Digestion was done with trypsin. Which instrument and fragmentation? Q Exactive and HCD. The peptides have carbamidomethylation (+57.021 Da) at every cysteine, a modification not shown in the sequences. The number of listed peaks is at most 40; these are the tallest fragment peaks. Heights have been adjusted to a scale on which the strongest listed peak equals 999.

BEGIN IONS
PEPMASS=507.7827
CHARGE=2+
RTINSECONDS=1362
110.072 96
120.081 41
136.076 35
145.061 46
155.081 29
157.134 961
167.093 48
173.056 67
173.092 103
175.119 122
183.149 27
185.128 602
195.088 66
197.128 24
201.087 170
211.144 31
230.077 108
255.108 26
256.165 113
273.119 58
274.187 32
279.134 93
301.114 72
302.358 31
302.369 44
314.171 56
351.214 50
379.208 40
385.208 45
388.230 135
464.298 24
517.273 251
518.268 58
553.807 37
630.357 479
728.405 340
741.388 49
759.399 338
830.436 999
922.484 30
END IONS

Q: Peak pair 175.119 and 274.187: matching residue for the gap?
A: With a residue mass of 99.068, valine (V) matches the gap of 99.068.

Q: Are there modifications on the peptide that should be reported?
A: No, none to report.

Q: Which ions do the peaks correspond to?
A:
175.119 → y1
274.187 → y2
388.230 → y3
517.273 → y4
630.357 → y5
759.399 → y6
830.436 → y7
185.128 → b2
256.165 → b3
385.208 → b4
157.134 → a2
173.092 → internal AE-CO
201.087 → internal AE
314.171 → internal LAE

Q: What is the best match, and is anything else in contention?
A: ALAELENVR
Match confidence: secure, 99%

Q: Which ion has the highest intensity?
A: m/z 830.436 is identified as y7, representing the last 7 residues (AELENVR), charge 1+.

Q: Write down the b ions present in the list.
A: b2, b3 and b4.